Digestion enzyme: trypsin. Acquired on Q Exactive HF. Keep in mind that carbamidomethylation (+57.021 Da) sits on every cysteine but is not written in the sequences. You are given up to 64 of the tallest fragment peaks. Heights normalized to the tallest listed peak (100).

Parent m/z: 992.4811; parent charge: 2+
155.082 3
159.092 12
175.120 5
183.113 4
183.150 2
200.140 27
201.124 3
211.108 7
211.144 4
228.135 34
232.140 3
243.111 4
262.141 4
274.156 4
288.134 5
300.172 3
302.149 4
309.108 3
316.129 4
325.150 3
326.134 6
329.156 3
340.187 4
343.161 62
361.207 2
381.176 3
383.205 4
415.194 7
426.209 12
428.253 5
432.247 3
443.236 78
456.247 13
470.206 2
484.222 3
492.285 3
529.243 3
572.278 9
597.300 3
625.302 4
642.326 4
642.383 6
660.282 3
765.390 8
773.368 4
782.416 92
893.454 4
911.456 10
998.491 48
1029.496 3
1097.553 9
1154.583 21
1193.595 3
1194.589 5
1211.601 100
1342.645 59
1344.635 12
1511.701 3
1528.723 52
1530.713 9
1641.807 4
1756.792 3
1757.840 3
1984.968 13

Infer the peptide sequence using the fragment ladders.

The neutral mass of the precursor (m/z 992.4811, 2+) is 1982.948 Da.

Take water plus a proton (19.018) as the start and read the y series from the C-terminus:
y1 175.120: +156.102 = R
y2 232.140: +57.020 = G
y4 443.236: +211.096 = perhaps N + P (order unknown)
y5 572.278: +129.042 = E
y7 782.416: +210.138 = perhaps L/I + P (order unknown)
y8 911.456: +129.040 = E
y9 998.491: +87.035 = S
y10 1097.553: +99.062 = V
y11 1154.583: +57.030 = G
y12 1211.601: +57.018 = G
y13 1342.645: +131.044 = M
y14 1528.723: +186.078 = W
y15 1641.807: +113.084 = L/I
Last y -> MH+ (whole peptide): 342.15 = residues left unassigned

We read the b series from the N-terminus, starting from a proton (1.007):
b2 228.135: +227.128 = perhaps A + R, or L/I + N, or Q + V (order unknown)
b3 343.161: +115.026 = D
b4 456.247: +113.086 = L/I
b5 642.326: +186.079 = W
b6 773.368: +131.042 = M

What the steps support is [gap 227.128]DLWMGGVSE[gap 210.138]E[gap 211.096]GR; they leave the rest open. Leu and Ile weigh the same, so both are written L.

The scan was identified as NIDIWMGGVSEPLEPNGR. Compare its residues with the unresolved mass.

227.128: NI, 227.127 by calculation
210.138: PL, 210.137 by calculation
211.096: PN, 211.096 by calculation
Peptide mass: 1982.952 Da (calculated).

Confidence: high, 99%
Fragment assignments:
mz,ion
1211.601,y12+
782.416,y7+
443.236,y4+
343.161,b3+
1342.645,y13+
1528.723,y14+
998.491,y9+
228.135,b2+
200.140,a2+
1154.583,y11+
456.247,b4+
159.092,Imm-W
426.209,y4-NH3+
911.456,y8+
572.278,y5+
1097.553,y10+
765.390,y7-NH3+
211.108,b2-NH3+
326.134,b3-NH3+
175.120,y1+
428.253,a4+
1641.807,y15+
642.326,b5+
773.368,b6+
893.454,y8-H2O+
211.144,internal PL
340.187,internal EPL
625.302,b5-NH3+
300.172,internal IW
1511.701,y14-NH3+
325.150,b3-H2O+
597.300,y12-H2O++
329.156,y3-NH3+
232.140,y2+
1193.595,y12-H2O+
183.150,internal PL-CO